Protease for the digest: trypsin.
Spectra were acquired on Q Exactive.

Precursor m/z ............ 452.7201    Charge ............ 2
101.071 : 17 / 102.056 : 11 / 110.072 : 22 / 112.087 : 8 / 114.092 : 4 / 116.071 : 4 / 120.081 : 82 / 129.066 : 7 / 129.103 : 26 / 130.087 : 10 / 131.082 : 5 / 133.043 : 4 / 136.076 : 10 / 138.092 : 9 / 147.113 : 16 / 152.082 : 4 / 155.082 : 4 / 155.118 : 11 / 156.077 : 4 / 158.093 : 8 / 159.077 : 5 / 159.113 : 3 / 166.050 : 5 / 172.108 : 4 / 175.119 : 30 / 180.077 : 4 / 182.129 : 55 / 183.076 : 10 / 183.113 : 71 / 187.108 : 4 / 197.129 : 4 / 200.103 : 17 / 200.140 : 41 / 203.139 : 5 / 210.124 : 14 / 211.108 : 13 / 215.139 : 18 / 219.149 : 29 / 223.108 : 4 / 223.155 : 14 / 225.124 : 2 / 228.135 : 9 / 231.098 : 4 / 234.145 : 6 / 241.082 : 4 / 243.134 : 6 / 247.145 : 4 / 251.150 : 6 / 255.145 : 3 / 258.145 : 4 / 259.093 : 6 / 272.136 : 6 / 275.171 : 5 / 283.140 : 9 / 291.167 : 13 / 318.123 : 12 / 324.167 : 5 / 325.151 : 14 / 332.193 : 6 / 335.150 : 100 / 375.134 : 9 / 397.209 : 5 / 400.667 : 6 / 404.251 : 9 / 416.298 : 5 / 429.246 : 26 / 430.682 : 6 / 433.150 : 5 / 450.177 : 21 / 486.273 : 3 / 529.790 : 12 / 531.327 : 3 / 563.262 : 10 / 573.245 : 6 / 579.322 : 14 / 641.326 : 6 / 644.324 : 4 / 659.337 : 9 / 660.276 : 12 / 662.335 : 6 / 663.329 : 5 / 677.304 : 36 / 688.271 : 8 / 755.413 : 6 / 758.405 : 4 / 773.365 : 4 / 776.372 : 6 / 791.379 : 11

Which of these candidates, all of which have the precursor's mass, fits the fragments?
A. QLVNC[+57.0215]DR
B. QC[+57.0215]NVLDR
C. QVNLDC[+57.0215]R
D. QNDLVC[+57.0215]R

Answer: C (QVNLDC[+57.0215]R). b and y ions matched in the spectrum: 3 for A, 2 for B, 7 for C and 4 for D.

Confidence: confident, 99%
Fragment ions:
* 101.071 = a1
* 112.087 = immonium R-NH3
* 133.043 = immonium C(cam)
* 158.093 = y1-NH3
* 175.119 = y1
* 200.140 = a2
* 210.124 = b2-H2O
* 211.108 = b2-NH3
* 228.135 = b2
* 318.123 = y2-NH3
* 324.167 = b3-H2O
* 325.151 = b3-NH3
* 335.150 = y2
* 433.150 = y3-NH3
* 450.177 = y3
* 563.262 = y4
* 660.276 = y5-NH3
* 677.304 = y5
* 776.372 = y6